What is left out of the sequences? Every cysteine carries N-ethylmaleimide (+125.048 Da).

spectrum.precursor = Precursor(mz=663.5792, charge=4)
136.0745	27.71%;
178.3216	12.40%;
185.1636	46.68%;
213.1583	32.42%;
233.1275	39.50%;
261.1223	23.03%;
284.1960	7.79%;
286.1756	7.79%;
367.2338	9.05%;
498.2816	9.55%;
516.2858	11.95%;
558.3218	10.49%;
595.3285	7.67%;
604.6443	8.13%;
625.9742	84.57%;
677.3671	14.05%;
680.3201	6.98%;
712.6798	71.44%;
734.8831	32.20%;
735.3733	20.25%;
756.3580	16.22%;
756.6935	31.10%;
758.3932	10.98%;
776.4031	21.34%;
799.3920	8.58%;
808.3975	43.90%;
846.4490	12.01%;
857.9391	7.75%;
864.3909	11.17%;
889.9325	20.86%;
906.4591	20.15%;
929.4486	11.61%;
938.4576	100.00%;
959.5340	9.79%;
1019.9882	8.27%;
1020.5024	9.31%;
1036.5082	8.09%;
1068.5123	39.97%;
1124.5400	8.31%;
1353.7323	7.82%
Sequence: VLATMPYPYM[+15.9949]N[+0.9840]GSLHLGHGFTISK (almost certain)
Molecular formula: C121H183N29O34S2
Precursor error: -1.8 ppm
Explained intensity: 90%
Bond coverage: 12 of 23
Neutral mass: 2650.288 Da
Order not shown by the fragments: V1-L2, G12-H15, G17-K24
Peak annotations:
136.0745	27.71% immonium Y;
178.3216	12.40% n/a;
185.1636	46.68% a2;
213.1583	32.42% b2;
233.1275	39.50% internal-PY-CO;
261.1223	23.03% internal-PY;
284.1960	7.79% b3;
286.1756	7.79% internal-LAT;
367.2338	9.05% b4-H2O;
498.2816	9.55% b5-H2O;
516.2858	11.95% b5;
558.3218	10.49% n/a;
595.3285	7.67% b6-H2O;
604.6443	8.13% n/a;
625.9742	84.57% y17^3;
677.3671	14.05% y13^2;
680.3201	6.98% y18^3;
712.6798	71.44% y19^3;
734.8831	32.20% y14^2;
735.3733	20.25% n/a;
756.3580	16.22% y20^3;
756.6935	31.10% y20^3 13C;
758.3932	10.98% b7-H2O;
776.4031	21.34% b7;
799.3920	8.58% y15-H2O^2;
808.3975	43.90% y15^2;
846.4490	12.01% y8;
857.9391	7.75% n/a;
864.3909	11.17% n/a;
889.9325	20.86% y16^2;
906.4591	20.15% y17-CH4SO^2;
929.4486	11.61% y17-H2O^2;
938.4576	100.00% y17^2;
959.5340	9.79% y9;
1019.9882	8.27% y18^2;
1020.5024	9.31% n/a;
1036.5082	8.09% b9;
1068.5123	39.97% y19^2;
1124.5400	8.31% n/a;
1353.7323	7.82% y13

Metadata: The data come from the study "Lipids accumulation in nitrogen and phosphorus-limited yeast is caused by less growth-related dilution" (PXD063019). Organisms in this study: Yarrowia lipolytica and Rhodotorula toruloides. Sample details: strain: IFO0880; material: cells; method: label-free data-dependent acquisition, Orbitrap Fusion Lumos. Protease used: trypsin. Fragmentation was carried out by HCD.